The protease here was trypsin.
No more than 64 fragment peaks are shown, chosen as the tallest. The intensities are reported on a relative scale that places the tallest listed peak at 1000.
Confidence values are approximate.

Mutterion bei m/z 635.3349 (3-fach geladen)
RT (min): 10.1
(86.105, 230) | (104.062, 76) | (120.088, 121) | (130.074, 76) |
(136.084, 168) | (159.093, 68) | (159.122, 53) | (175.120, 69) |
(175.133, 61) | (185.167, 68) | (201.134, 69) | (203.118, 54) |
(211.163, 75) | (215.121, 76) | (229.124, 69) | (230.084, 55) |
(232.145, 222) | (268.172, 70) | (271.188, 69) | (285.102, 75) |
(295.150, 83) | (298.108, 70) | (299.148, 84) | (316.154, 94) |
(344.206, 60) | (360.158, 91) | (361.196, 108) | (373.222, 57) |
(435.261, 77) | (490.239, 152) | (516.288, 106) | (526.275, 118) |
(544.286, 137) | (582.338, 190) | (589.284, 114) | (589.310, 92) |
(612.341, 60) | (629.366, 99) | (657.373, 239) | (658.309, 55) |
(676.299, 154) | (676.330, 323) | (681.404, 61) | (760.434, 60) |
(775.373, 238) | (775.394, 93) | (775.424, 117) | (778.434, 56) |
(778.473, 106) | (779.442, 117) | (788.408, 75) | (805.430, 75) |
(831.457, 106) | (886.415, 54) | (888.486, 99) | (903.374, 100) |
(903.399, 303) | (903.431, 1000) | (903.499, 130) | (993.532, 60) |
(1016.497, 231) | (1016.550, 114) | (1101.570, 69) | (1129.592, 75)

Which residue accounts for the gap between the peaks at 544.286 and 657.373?
Measured gap 113.087 versus residue mass 113.084: a match to leucine or isoleucine (L/I).

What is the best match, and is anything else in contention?
RVNSSLMDLLVSVEEGR [almost certain]

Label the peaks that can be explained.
[(175.120, "y1"), (295.150, "y5^2+"), (360.158, "int. LMD"), (516.288, "a5"), (526.275, "b5-H2O"), (544.286, "b5"), (589.284, "y5"), (657.373, "b6"), (658.309, "y6-H2O"), (676.330, "y6"), (775.394, "y7"), (788.408, "b7"), (886.415, "b8-NH3"), (888.486, "y8"), (903.431, "b8"), (1129.592, "b10")]

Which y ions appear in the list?
y1, y5, y6, y7 and y8.

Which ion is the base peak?
mz=903.431; ion=b8; description=the first 8 residues (RVNSSLMD), charge 1+

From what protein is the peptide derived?
Outer membrane protein assembly factor BamA (bamA, O25369, Helicobacter pylori), residues 451 to 467.